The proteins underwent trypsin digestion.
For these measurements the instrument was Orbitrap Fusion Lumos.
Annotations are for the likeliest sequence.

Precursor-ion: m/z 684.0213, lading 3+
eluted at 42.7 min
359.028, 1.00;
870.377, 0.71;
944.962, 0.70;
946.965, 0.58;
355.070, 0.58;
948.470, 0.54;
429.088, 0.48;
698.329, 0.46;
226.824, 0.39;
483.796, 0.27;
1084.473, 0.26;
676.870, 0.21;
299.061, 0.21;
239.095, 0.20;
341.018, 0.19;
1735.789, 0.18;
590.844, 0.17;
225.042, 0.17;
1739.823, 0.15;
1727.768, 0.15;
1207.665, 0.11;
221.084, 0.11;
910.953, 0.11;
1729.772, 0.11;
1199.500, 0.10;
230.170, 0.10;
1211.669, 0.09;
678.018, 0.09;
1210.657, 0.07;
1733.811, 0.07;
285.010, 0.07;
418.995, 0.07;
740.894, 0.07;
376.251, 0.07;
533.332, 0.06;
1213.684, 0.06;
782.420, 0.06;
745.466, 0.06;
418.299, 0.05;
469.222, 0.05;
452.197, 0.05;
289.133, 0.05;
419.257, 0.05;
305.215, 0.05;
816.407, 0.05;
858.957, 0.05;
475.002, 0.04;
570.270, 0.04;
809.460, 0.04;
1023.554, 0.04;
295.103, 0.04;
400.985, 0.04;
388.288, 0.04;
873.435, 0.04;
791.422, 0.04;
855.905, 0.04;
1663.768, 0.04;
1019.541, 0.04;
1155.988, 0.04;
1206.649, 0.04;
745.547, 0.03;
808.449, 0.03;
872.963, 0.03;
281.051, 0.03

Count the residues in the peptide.
The peptide has 12 residues.

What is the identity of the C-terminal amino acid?
That is arginine (R).

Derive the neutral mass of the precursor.
(m/z − 1.00728) × 3 = 2049.042 Da.

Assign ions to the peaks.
{"289.133": "y2-NH3", "305.215": "cleaved tag", "419.257": "b1", "452.197": "y3-NH3", "469.222": "y3", "483.796": "b3²⁺", "533.332": "b4²⁺", "570.270": "y4", "590.844": "b5²⁺", "676.870": "b7²⁺", "678.018": "parent-H2O³⁺", "698.329": "y5", "740.894": "b8²⁺", "782.420": "b9-H2O²⁺", "791.422": "b9²⁺", "816.407": "y11²⁺", "870.377": "y7", "1084.473": "y9", "1199.500": "y10"}

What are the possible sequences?
[TMTpro]-NK[TMTpro]DVDGDQTYMR
Posterior probability: 0.99